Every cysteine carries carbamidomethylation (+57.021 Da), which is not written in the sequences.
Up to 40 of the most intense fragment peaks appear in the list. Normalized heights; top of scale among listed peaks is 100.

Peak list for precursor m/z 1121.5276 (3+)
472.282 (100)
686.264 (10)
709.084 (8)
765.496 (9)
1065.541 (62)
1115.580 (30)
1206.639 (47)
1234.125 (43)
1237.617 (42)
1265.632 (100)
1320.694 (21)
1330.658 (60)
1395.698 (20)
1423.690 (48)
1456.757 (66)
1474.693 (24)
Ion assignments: 472.28 is y_4, 686.26 is b_7-H2O, 1065.54 is y_19++, 1206.64 is y_11, 1265.63 is y_23++
Peptide call: AESETGEEGPM[Oxidation]VTESDIQHIVSSW[Trp->Kynurenin]TGIPVEK, probability 0.30

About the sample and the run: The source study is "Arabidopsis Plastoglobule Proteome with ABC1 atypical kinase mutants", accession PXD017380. Origin (species): Arabidopsis thaliana. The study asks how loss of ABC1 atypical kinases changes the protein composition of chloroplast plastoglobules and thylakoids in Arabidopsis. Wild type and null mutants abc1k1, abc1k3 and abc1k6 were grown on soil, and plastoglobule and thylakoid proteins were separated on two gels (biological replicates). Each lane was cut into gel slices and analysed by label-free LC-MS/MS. Recorded for this sample: strain: Col-0; time: 2.5 weeks growth; medium: soil, 16 hour photoperiod. The enzyme used for digestion was trypsin. The experiment used Q Exactive as its mass spectrometer.